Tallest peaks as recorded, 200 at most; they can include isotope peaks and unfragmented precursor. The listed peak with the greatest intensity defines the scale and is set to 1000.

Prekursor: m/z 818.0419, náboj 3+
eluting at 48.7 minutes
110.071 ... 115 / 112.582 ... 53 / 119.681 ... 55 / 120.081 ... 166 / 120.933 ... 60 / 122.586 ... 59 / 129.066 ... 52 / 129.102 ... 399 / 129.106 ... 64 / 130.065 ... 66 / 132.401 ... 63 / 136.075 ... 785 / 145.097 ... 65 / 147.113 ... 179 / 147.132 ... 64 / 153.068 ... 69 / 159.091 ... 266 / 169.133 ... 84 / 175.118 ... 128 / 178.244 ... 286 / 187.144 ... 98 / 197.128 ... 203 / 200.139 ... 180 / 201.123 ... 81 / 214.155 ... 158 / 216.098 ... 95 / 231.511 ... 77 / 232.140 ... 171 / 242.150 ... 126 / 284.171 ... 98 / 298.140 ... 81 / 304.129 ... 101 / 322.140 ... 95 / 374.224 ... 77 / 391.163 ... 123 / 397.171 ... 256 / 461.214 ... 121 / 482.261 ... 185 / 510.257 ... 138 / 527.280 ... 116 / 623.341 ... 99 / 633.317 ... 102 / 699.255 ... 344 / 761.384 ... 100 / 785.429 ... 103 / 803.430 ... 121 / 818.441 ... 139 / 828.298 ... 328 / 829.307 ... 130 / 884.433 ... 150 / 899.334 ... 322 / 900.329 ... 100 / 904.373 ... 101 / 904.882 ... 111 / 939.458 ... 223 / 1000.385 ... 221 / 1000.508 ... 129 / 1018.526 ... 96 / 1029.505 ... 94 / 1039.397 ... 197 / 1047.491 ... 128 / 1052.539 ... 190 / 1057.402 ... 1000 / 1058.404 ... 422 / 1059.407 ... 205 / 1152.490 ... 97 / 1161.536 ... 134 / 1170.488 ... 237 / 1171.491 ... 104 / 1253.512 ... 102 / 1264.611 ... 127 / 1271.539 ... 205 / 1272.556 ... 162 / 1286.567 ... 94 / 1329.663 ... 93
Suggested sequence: QIGDLLYASGYTLGTAESC[Cysteinyl]TGGR
Match confidence: highly likely
Monoisotopic mass: 2451.1046 Da; Mass error: -0.3 ppm; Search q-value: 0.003; Residues the ladder does not order: Q1-I2, G3-L5, L6-Y7, A8-G10, S18-G21
Identified fragments: 175.12 y1+, 232.14 y2+, 699.26 y6+, 828.30 y7+, 899.33 y8+, 1000.39 y9+, 1057.40 y10+, 1170.49 y11+, 1271.54 y12+, 242.15 b2+, 527.28 b5+, 803.43 b7+, 1018.53 b10+, 1039.40 y10-H2O+, 397.17 b4-NH3+, 510.26 b5-NH3+, 623.34 b6-NH3+, 1000.51 b10-H2O+, 1264.61 b12-H2O+, 214.16 a2+, 216.10 int. ASG, 304.13 int. YAS-H2O, 322.14 int. YAS, 136.08 imm. Y, 829.31 y7+ M+1, 1058.40 y10+ M+1, 1059.41 y10+ M+2, 1171.49 y11+ M+1

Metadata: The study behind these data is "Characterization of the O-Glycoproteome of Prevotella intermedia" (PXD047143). Organism(s): Prevotella intermedia ATCC 25611 = DSM 20706. The sample: strain: ATCC 25611. The peptides come from proteins digested with trypsin. Instrument = Orbitrap Fusion Lumos.